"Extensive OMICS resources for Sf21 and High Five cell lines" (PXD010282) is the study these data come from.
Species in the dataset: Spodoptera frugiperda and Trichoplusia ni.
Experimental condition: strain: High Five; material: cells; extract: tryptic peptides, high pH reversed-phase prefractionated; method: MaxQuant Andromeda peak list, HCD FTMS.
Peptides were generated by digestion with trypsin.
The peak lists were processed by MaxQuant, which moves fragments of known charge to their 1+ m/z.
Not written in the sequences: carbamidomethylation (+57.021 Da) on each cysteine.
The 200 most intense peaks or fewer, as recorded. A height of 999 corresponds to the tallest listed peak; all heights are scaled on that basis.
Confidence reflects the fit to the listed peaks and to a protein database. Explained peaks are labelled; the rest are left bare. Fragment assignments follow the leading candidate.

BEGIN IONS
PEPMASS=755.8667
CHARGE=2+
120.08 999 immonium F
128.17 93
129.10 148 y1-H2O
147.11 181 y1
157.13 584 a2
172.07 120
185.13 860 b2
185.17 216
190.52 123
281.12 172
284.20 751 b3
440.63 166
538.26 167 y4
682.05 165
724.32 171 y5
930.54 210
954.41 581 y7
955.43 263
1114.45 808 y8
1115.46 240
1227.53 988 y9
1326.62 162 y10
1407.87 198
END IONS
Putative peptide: AIVLCTEWDEFK
Chance of being right: 0.99
Molecular formula: C69H103N15O21S
Monoisotopic mass: 1509.7174 Da
Backbone bonds with an ion: 7 of 11
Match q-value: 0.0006
Residues the ladder does not order: A1-I2, T6-E7, D9-F11